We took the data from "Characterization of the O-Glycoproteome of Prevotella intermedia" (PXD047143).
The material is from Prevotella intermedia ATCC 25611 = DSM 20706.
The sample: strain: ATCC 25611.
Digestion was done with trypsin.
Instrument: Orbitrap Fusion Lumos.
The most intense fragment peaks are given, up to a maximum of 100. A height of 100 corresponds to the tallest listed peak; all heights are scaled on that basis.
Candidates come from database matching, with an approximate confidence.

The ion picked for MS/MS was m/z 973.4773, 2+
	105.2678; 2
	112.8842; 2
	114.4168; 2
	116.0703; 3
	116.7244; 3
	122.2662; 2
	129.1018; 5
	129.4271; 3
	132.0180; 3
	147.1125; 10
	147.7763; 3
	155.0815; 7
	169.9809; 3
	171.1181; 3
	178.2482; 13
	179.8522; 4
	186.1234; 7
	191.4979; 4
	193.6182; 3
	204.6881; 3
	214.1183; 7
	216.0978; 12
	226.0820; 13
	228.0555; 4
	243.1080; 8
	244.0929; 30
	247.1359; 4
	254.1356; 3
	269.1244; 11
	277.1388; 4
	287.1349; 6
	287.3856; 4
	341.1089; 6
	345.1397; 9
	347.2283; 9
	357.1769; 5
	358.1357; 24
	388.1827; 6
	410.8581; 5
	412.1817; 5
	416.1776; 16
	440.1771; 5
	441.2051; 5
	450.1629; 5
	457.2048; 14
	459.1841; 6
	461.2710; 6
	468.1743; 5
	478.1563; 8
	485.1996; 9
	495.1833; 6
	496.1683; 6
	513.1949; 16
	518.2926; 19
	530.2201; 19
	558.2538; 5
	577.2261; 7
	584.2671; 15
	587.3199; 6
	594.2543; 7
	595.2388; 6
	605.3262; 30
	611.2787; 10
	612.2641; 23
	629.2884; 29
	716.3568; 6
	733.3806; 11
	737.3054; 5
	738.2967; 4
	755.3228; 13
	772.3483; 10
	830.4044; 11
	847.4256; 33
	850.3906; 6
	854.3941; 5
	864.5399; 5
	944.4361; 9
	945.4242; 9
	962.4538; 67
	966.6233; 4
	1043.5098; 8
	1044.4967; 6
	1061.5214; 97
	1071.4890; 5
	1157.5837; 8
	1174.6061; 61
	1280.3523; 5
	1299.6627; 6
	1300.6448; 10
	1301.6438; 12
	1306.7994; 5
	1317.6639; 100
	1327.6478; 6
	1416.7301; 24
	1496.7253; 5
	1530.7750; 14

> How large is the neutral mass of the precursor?
That works out to 1944.940 Da: (m/z − 1.00728) × 2.

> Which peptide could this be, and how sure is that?
ATNENVE[Methyl]IVDNQSGNTVK (very likely)

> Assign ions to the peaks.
{"1317.6639": "y(12)", "1061.5214": "y(10)", "962.4538": "y(9)", "1174.6061": "y(11)", "847.4256": "y(8)", "605.3262": "y(6)", "244.0929": "NE internal", "629.2884": "b(6)", "1416.7301": "y(13)", "358.1357": "NEN internal", "612.2641": "b(6)-NH3", "518.2926": "y(5)", "530.2201": "b(5)", "416.1776": "b(4)", "513.1949": "b(5)-NH3", "457.2048": "NENV internal", "1530.7750": "y(14)", "226.0820": "NE-H2O internal", "755.3228": "b(7)-NH3", "216.0978": "TN internal", "1301.6438": "y(12)-NH3 M+1", "269.1244": "b(3)-H2O", "733.3806": "y(7)", "830.4044": "y(15)(2+)", "147.1125": "y(1)", "611.2787": "b(6)-H2O", "772.3483": "b(7)", "1300.6448": "y(12)-NH3", "945.4242": "y(9)-NH3", "345.1397": "TNE internal", "944.4361": "y(9)-H2O", "347.2283": "y(3)", "1157.5837": "y(11)-NH3", "243.1080": "NQ internal", "1043.5098": "y(10)-H2O", "155.0815": "b(2)-H2O", "186.1234": "NV-CO internal", "214.1183": "NV internal", "461.2710": "y(4)", "287.1349": "b(3)", "716.3568": "y(7)-NH3", "459.1841": "TNEN internal", "1299.6627": "y(12)-H2O", "1044.4967": "y(10)-NH3", "388.1827": "a(4)", "587.3199": "y(6)-H2O", "129.1018": "y(1)-H2O", "357.1769": "NVE[Methyl] internal"}